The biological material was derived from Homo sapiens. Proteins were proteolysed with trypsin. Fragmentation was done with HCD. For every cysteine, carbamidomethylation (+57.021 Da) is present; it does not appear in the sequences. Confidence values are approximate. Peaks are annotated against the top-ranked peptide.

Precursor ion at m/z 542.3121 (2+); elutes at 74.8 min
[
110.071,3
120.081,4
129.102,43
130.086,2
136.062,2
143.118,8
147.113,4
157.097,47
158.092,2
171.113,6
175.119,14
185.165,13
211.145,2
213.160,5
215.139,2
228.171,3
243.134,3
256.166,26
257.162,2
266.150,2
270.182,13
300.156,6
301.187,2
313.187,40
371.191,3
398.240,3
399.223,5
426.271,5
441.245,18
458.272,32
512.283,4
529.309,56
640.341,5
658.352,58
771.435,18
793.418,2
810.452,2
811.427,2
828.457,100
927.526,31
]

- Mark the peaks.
  129.102 a1, 143.118 internal-GL-CO, 157.097 b1, 158.092 y1-NH3, 171.113 internal-GL, 175.119 y1, 215.139 internal-LE-CO, 228.171 a2, 243.134 internal-LE, 256.166 b2, 257.162 y2-NH3, 270.182 internal-VGL, 300.156 internal-GLE, 313.187 b3, 371.191 internal-GLEA, 399.223 internal-VGLE, 426.271 b4, 441.245 y4-NH3, 458.272 y4, 512.283 y5-NH3, 529.309 y5, 640.341 y6-H2O, 658.352 y6, 771.435 y7, 811.427 y8-NH3, 828.457 y8, 927.526 y9

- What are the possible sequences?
  [Carbamyl]-LVGLEAPSVR
Reliability: 99%
Other candidates: n/a

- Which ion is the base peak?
  The peak at m/z 828.457 is assigned to y8, which represents the last 8 residues (GLEAPSVR), charge 1+.

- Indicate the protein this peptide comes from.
  Retinol dehydrogenase 13 (RDH13, Q8NBN7), residues 316 to 325.

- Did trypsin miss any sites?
  There are none.